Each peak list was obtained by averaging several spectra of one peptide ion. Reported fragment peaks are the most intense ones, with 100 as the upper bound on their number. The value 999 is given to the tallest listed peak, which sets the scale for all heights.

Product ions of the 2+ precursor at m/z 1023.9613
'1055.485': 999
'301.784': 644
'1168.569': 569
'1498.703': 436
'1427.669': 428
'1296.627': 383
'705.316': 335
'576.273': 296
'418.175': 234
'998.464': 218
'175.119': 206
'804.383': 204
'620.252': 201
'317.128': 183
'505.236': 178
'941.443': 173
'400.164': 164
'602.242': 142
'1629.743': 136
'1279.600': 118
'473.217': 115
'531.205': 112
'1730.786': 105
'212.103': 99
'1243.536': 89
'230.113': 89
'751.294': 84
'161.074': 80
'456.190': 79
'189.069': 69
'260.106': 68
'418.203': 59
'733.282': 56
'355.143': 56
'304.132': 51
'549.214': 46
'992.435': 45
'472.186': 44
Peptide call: GMQTMAMQLGGHVEASNER
Chance of being right: 99%
PTMs: none | Formula: C81H135N27O29S3 | Matched intensity: 86% | From protein: GMP synthase [glutamine-hydrolyzing] (guaA, P04079) | Protein positions: 88-106 | Species: Escherichia coli
Identified fragments: 161.07 a2 | 175.12 y1 | 189.07 b2 | 212.10 QT-H2O internal | 230.11 QT internal | 260.11 MQ internal | 304.13 TMA internal | 317.13 b3 | 400.16 b4-H2O | 418.18 b4 | 418.20 y3 | 505.24 y4 | 531.21 b5-H2O | 549.21 b5 | 576.27 y5 | 602.24 b6-H2O | 620.25 b6 | 705.32 y6 | 733.28 b7-H2O | 751.29 b7 | 804.38 y7 | 941.44 y8 | 992.44 b9 | 998.46 y9 | 1055.49 y10 | 1168.57 y11 | 1243.54 b12 | 1279.60 y12-NH3 | 1296.63 y12 | 1427.67 y13 | 1498.70 y14 | 1730.79 y16

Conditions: The sample was prepared from Escherichia coli. Tandem mass spectra were obtained by HCD.